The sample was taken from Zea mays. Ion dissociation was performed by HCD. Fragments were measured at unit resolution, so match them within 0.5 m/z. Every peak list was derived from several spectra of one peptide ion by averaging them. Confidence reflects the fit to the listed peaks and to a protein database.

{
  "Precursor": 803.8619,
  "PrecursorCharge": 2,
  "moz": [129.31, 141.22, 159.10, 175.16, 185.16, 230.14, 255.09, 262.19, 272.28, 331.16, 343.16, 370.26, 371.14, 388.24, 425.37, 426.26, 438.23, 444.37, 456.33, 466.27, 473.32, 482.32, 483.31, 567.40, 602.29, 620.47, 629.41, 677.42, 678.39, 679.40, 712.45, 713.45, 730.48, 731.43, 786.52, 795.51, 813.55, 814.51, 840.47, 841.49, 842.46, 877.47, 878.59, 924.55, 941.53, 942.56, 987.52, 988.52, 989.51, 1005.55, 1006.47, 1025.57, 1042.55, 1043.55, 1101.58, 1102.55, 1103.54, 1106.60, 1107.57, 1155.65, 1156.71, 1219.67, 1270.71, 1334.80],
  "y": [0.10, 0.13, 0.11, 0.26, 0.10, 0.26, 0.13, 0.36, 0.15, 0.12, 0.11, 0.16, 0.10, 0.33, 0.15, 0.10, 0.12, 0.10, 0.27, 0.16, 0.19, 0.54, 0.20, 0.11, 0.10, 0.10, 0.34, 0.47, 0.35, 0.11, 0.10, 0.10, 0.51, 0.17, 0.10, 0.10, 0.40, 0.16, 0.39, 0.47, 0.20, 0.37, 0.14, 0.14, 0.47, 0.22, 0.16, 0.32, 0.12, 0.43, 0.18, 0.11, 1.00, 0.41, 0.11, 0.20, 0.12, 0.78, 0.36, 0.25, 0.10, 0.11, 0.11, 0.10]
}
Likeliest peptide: GTNDLTQM[Oxidation]TFGYSR
Certainty: 0.99
Elemental formula: C67H103N19O25S; Bonds covered: 12 of 13; Residues whose order the peaks leave open: G1-T2
Matched peaks: y1 at 175.16; y2 at 262.19; y3 at 425.37; y4 at 482.32; y5 at 629.41; y6 at 730.48; y7 at 877.47; y8 at 1005.55; y9 at 1106.60; y10 at 1219.67; y11 at 1334.80; b2 at 159.10; b4 at 388.24; b6 at 602.29; y8-H2O at 987.52; y8-NH3 at 988.52; b2-H2O at 141.22; b4-H2O at 370.26; a5 at 473.32; b7-H2O or y6-H2O at 712.45; b7-NH3 or y6-NH3 at 713.45; y6 13C at 731.43; y7 13C at 878.59; y8-NH3 13C at 989.51; y8 13C at 1006.47; y9 13C at 1107.57